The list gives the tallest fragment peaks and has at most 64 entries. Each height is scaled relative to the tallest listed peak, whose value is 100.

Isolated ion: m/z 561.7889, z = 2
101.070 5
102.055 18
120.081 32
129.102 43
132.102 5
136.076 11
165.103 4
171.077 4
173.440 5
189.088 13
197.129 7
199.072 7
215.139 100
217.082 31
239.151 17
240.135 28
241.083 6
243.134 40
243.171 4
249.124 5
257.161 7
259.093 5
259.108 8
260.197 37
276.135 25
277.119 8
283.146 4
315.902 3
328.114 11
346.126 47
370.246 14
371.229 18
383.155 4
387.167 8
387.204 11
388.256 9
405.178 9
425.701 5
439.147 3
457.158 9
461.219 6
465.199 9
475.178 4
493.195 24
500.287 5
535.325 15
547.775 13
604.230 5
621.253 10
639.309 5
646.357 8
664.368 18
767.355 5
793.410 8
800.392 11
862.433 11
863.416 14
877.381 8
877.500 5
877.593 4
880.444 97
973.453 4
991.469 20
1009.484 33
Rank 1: LESEEFQKI
Confidence: 99%
Calculated monoisotopic mass: 1121.5605 Da
Precursor error: +2.5 ppm
Backbone bonds with an ion: 8 of 8
Protein: Protein MCM10 homolog (MCM10, Q7L590)
Location: 726-734
Taxon: Homo sapiens
Observed mass: 1121.563 Da
Fragment annotation:
* 101.070 = imm Q
* 102.055 = imm E
* 120.081 = imm F
* 132.102 = y1+
* 189.088 = internal-ES-CO
* 199.072 = internal-ES-H2O
* 215.139 = a2+
* 217.082 = internal-ES
* 241.083 = internal-EE-H2O
* 243.134 = b2+
* 243.171 = y2-NH3+
* 249.124 = internal-EF-CO
* 257.161 = internal-QK
* 259.093 = internal-EE
* 259.108 = internal-EF-H2O
* 260.197 = y2+
* 276.135 = internal-FQ
* 277.119 = internal-EF
* 328.114 = internal-ESE-H2O
* 346.126 = internal-ESE
* 370.246 = y3-H2O+
* 371.229 = y3-NH3+
* 387.167 = internal-EFQ-H2O
* 388.256 = y3+
* 405.178 = internal-EFQ
* 493.195 = internal-SEEF
* 535.325 = y4+
* 646.357 = y5-H2O+
* 664.368 = y5+
* 793.410 = y6+
* 862.433 = y7-H2O+
* 863.416 = y7-NH3+
* 880.444 = y7+
* 991.469 = b8+
* 1009.484 = y8+

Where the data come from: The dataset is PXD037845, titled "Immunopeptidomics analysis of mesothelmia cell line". Taxonomy: Homo sapiens. Peptides analyzed as is, no protease digest. Measured on Orbitrap Fusion.